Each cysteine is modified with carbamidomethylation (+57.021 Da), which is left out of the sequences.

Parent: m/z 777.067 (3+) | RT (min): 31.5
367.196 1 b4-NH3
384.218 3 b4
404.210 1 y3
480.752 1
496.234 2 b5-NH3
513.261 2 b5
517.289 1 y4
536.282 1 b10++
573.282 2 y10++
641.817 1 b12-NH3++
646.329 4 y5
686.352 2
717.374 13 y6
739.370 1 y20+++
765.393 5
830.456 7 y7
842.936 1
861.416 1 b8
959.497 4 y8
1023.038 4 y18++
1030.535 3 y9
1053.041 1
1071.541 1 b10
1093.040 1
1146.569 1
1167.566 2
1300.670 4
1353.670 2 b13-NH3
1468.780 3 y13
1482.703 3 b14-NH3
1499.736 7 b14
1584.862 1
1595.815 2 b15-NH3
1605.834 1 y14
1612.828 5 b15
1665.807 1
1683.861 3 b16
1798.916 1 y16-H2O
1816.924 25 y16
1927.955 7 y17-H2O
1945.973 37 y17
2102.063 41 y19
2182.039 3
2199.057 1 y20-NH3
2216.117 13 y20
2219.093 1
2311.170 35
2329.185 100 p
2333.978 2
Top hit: LNGVEPNHPLIDAEIAEIQEK, 99%
Mods: none
Elemental formula: C102H165N27O35
Matched intensity: 83%
Bonds covered: 16 of 20
From protein: Major facilitator superfamily (MFS) profile domain-containing protein (PDIGIT_LOCUS10525, A0A9W4XMV5)
Measured neutral mass: 2328.179 Da
Order not fixed by the main ion series: P6-N7, P9-L10, Q19-K21

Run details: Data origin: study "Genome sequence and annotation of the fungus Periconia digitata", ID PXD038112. The sample was sourced from Periconia digitata. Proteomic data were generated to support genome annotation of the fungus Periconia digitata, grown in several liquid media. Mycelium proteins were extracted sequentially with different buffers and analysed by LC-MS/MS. Conditions of this sample: strain: Y3 (CNCM I-4278); material: mycelium. Protein digestion was performed with trypsin. Instrument used: timsTOF Pro.